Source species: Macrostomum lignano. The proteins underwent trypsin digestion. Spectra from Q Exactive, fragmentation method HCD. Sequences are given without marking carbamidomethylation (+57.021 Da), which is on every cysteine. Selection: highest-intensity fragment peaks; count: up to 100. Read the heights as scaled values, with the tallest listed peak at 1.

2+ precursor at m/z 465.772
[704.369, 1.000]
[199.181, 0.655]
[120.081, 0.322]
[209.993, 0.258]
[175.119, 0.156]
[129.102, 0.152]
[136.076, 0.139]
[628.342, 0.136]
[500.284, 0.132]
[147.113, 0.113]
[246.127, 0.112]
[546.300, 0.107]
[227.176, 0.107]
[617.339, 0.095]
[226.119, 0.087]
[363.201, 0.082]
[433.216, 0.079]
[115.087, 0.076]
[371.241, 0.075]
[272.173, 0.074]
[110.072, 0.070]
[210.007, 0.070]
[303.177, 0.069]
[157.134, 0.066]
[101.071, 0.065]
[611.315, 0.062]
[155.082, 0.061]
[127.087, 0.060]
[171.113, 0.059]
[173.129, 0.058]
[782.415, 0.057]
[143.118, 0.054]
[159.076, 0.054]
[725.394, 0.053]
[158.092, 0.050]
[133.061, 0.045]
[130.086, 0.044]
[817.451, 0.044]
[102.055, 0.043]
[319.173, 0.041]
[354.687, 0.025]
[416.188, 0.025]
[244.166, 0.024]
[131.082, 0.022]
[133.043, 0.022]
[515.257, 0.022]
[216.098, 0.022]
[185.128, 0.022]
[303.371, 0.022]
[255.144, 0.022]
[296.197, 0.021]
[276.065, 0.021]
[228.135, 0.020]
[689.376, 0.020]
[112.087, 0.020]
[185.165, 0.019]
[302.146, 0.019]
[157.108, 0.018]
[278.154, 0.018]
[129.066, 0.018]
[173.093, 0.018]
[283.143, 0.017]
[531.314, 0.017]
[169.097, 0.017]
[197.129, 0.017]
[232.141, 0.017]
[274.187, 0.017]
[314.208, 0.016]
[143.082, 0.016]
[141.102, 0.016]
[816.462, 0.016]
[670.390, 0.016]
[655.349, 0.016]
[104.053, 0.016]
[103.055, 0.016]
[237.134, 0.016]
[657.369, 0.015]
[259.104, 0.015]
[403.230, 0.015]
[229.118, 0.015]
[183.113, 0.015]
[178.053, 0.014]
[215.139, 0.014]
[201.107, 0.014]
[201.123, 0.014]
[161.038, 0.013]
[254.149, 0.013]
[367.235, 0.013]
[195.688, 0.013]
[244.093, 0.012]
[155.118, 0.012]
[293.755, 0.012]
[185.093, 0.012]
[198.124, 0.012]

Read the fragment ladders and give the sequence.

The precursor at m/z 465.772, charge 2+, has a neutral mass of 929.529 Da.

Beginning at water plus a proton (19.018), read the y ions from the C-terminus:
y1 175.119: +156.101 = R
y2 232.141: +57.022 = G
y3 319.173: +87.032 = S
y4 433.216: +114.043 = N
y5 546.300: +113.084 = L/I
y6 617.339: +71.039 = A
y7 704.369: +87.030 = S
y8 817.451: +113.082 = L/I
Step from the last y ion to MH+: 113.09 = L/I

b ladder (N-terminus first), start = proton (1.007):
b2 227.176: +226.169 = tentatively L/I + L/I
b3 314.208: +87.032 = S

The matching sequence is LISALNSGR, which has a calculated mass of 929.529 Da. The steps do not tell L from I, so the letters chosen there are not shown by the ladders.

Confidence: secure
Matched peaks: 704.369 (y7), 199.181 (a2), 175.119 (y1), 546.300 (y5), 227.176 (b2), 617.339 (y6), 433.216 (y4), 157.134 (internal-AL-28), 173.129 (internal-IS-28), 159.076 (internal-SA), 158.092 (y1-17), 817.451 (y8), 319.173 (y3), 416.188 (y4-17), 131.082 (internal-SA-28), 185.128 (internal-AL), 296.197 (b3-18), 228.135 (internal-LN), 112.087 (imm. R-17), 302.146 (y3-17), 157.108 (y1-18), 232.141 (y2), 314.208 (b3), 259.104 (internal-NSG), 183.113 (internal-IS-18), 201.123 (internal-IS), 367.235 (b4-18)